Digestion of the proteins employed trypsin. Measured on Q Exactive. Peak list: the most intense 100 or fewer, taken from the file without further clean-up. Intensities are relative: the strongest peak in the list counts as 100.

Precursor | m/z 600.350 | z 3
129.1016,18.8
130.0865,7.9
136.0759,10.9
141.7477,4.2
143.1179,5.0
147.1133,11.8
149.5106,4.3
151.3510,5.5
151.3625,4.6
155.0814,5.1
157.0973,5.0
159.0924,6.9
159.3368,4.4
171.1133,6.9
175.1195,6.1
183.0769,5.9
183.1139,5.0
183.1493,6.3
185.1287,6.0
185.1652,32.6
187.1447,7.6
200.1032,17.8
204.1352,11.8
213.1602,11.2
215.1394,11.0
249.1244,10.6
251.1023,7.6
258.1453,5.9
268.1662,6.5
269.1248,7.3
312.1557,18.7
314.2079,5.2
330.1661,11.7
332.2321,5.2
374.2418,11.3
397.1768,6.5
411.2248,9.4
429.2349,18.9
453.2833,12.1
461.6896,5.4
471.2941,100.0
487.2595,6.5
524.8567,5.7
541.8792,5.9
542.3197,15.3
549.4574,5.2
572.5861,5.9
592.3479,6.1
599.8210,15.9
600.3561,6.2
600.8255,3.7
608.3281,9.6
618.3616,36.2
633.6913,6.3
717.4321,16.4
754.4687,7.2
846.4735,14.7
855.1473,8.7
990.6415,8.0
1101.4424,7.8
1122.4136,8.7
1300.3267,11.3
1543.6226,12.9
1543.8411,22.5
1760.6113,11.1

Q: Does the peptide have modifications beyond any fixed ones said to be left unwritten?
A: No modification to report.

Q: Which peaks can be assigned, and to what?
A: 471.2941 = y5, 618.3616 = y6, 185.1652 = a2, 429.2349 = b4, 129.1016 = y1-H2O, 312.1557 = int IDT-H2O, 200.1032 = int AQ, 717.4321 = y7, 542.3197 = b5, 846.4735 = y8, 147.1133 = y1, 204.1352 = y2, 330.1661 = int IDT, 374.2418 = y4, 213.1602 = b2, 215.1394 = int TL, 411.2248 = b4-H2O, 130.0865 = y1-NH3, 187.1447 = int TL-CO, 754.4687 = b7, 171.1133 = int GL, 268.1662 = int PGL, 185.1287 = int LA, 314.2079 = int TLV, 155.0814 = int PG, 143.1179 = int GL-CO

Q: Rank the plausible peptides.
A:
1. VIDTLVLAQEVFPGLGK (99%)

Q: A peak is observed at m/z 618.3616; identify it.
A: Peak at m/z 618.3616, assigned y6: the last 6 residues (FPGLGK), charge 1+.

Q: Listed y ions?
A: y1, y2, y4, y5, y6, y7 and y8.